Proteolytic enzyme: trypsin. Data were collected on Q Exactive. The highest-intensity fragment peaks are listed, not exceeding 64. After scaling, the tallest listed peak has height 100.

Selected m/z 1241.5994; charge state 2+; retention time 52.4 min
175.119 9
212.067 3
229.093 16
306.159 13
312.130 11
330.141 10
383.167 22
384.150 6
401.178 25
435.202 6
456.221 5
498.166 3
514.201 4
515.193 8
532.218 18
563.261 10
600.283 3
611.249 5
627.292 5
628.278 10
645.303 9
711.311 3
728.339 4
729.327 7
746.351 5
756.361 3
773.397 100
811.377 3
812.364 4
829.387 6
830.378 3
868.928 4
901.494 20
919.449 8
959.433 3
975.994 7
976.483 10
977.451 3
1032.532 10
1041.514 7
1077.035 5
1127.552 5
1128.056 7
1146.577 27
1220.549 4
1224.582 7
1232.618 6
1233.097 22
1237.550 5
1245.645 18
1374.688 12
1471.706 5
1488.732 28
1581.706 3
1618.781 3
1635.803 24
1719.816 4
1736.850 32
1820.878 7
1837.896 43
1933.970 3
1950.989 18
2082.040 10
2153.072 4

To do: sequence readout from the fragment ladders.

Precursor m/z = 1241.5994, charge = 2+, neutral mass = 2481.184 Da.

We read the y series from the C-terminus, starting from water plus a proton (19.018):
y1 175.119: +156.101 = R
y2 306.159: +131.040 = M
y3 435.202: +129.043 = E
y4 563.261: +128.059 = Q
y6 773.397: +210.136 = a mass that would fit L/I + P
y7 901.494: +128.097 = K
y8 1032.532: +131.038 = M
y9 1146.577: +114.045 = N
y10 1245.645: +99.068 = V
y11 1374.688: +129.043 = E
y12 1488.732: +114.044 = N
y13 1635.803: +147.071 = F
y14 1736.850: +101.047 = T
y15 1837.896: +101.046 = T
y16 1950.989: +113.093 = L/I
y18 2153.072: +202.083 = a mass that would fit A + M, or T + T
What remains between the final y ion and the whole peptide (MH+)? 329.12 = an open gap

b ladder from the N-terminus, baseline proton = 1.007:
b2 229.093: +228.086 = a mass that would fit M + P, or N + N
b3 330.141: +101.048 = T
b4 401.178: +71.037 = A
b5 532.218: +131.040 = M
b6 645.303: +113.085 = L/I
b7 746.351: +101.048 = T
b 1237.550: +491.199 = an open gap
b 1581.706: +344.156 = an open gap

What the steps support is [gap 228.086]TAMLTTFNEVNMK[gap 210.136]QEMR; they leave the rest open. L stands for leucine or isoleucine, which have the same mass.

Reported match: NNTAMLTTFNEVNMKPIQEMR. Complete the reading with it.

The gap of 228.086 is NN, calculated 228.086.
The gap of 210.136 is PI, calculated 210.137.
Its calculated mass is 2481.181 Da, and the precursor gives 2481.184.

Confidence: 99%
Peak identities: 773.397 [y(6)+] | 1837.896 [y(15)+] | 1736.850 [y(14)+] | 1488.732 [y(12)+] | 1146.577 [y(9)+] | 401.178 [b(4)+] | 1635.803 [y(13)+] | 383.167 [b(4)-H2O+] | 1233.097 [precursor-NH3++] | 901.494 [y(7)+] | 1950.989 [y(16)+] | 1245.645 [y(10)+] | 532.218 [b(5)+] | 229.093 [b(2)+] | 306.159 [y(2)+] | 1374.688 [y(11)+] | 312.130 [b(3)-H2O+] | 1032.532 [y(8)+] | 330.141 [b(3)+] | 976.483 [y(16)++ 13C] | 628.278 [b(6)-NH3+] | 563.261 [y(4)+] | 645.303 [b(6)+] | 175.119 [y(1)+] | 515.193 [b(5)-NH3+] | 919.449 [y(15)++] | 975.994 [y(16)++] | 1041.514 [y(17)++] | 1128.056 [y(19)++ 13C] | 1820.878 [y(15)-NH3+] | 729.327 [b(7)-NH3+] | 435.202 [y(3)+] | 384.150 [b(4)-NH3+] | 829.387 [b(8)-H2O+] | 746.351 [b(7)+] | 1077.035 [y(18)++] | 1471.706 [y(12)-NH3+] | 627.292 [b(6)-H2O+] | 1127.552 [y(19)++] | 1237.550 [b(11)+] | 728.339 [b(7)-H2O+] | 868.928 [y(14)++] | 2153.072 [y(18)+] | 1719.816 [y(14)-NH3+] | 1618.781 [y(13)-NH3+] | 830.378 [b(8)-NH3+] | 1581.706 [b(14)+] | 212.067 [b(2)-NH3+]